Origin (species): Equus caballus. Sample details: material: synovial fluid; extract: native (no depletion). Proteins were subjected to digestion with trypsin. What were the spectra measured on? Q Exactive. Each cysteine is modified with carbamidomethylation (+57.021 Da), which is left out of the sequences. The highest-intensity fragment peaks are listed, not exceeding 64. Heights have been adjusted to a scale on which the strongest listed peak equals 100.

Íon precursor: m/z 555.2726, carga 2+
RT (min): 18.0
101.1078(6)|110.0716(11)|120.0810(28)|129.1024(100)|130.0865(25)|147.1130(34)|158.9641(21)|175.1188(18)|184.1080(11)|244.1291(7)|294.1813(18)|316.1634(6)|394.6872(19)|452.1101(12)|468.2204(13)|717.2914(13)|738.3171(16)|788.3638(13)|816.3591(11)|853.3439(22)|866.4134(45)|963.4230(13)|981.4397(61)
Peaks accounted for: 147.11 is y1, 294.18 is y2, 866.41 is y7, 981.44 is y8, 244.13 is b2, 717.29 is b6, 816.36 is b7, 963.42 is b8, 129.10 is y1-H2O, 130.09 is y1-NH3, 101.11 is a1, 788.36 is a7, 110.07 is imm(H), 120.08 is imm(F)
Plausible peptides: {"KDGEQHVFK and a sodium ion in place of a proton (+21.982 Da), position not fixed by the fragments": "90%"}
Protein: Complement factor B (CFB, A0A3Q2IDD2); Residues: 446-454; Observed mass: 1108.531 Da